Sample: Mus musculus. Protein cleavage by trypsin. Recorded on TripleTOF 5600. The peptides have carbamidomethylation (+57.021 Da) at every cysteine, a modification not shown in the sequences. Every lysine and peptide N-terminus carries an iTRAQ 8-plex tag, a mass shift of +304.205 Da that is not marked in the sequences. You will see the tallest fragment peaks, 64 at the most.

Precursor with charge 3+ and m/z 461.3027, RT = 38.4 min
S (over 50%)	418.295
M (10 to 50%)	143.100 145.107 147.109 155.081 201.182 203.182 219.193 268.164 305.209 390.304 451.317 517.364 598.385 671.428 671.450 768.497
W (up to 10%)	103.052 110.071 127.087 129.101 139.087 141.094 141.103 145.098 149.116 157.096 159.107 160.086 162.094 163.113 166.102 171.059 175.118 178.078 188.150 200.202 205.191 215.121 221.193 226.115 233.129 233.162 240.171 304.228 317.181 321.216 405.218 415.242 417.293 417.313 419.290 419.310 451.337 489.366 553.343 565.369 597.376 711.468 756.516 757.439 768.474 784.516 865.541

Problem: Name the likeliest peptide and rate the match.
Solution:
  LVPGLFK | 99%

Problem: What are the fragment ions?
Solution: 127.087 (internal PG-CO); 155.081 (internal PG); 268.164 (internal PGL); 305.209 (whole tag); 390.304 (a1); 418.295 (b1); 451.317 (y1); 489.366 (a2); 517.364 (b2); 598.385 (y2); 711.468 (y3); 768.497 (y4); 784.516 (b5); 865.541 (y5)